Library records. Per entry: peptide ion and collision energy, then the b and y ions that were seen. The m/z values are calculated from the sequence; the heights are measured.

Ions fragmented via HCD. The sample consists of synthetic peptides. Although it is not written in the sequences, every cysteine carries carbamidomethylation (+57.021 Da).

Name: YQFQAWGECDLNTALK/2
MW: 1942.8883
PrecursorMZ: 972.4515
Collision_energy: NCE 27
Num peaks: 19
147.1128 86 y1
260.1969 92 y2
292.1292 950 b2
331.2340 100 y3
432.2816 105 y4
439.1976 227 b3
546.3246 128 y5
567.2562 91 b4
638.2933 259 b5
659.4086 105 y6
774.4356 67 y7
824.3726 136 b6
934.4662 163 y8
1063.5088 134 y9
1120.5303 999 y10
1306.6096 705 y11
1377.6467 669 y12
1505.7053 157 y13
1652.7737 236 y14

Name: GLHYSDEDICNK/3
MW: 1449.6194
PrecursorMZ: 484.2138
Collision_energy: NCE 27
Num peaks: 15
147.1128 208 y1
171.1128 82 b2
261.1557 247 y2
267.6389 153 y4²⁺
308.1717 143 b3
337.1506 81 b6²⁺
421.1864 999 y3
471.2350 92 b4
534.2704 370 y4
558.2671 109 b5
649.2974 534 y5
673.2940 308 b6
778.3400 97 y6
802.3366 165 b7
917.3635 477 b8

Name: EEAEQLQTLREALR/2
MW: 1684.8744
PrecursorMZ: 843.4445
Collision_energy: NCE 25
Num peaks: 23
175.1190 361 y1
259.0925 32 b2
288.2030 44 y2
330.1296 39 b3
359.2401 209 y3
459.1722 27 b4
488.2827 58 y4
550.3328 30 y9²⁺
587.2308 44 b5
614.3621 551 y10²⁺
664.3281 21 b11²⁺
678.8834 24 y11²⁺
699.8466 43 b12²⁺
700.3148 41 b6
714.4019 999 y12²⁺
757.4679 24 y6
778.9232 498 y13²⁺
828.3734 25 b7
858.5156 20 y7
1198.6062 32 b10
1327.6488 169 b11
1398.6859 46 b12
1511.7700 230 b13

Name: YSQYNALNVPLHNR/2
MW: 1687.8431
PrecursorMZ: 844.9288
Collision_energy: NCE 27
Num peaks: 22
175.1190 44 y1
289.1619 140 y2
379.1612 114 b3
426.2208 102 y3
539.3049 25 y4
542.2245 39 b4
574.3202 37 y10²⁺
636.3576 999 y5
655.8518 48 y11²⁺
719.8811 70 y12²⁺
727.3046 93 b6
735.4260 198 y6
763.3972 56 y13²⁺
840.3887 56 b7
849.4689 400 y7
954.4316 54 b8
962.5530 279 y8
1033.5901 205 y9
1053.5000 141 b9
1147.6331 220 y10
1310.6964 132 y11
1438.7550 26 y12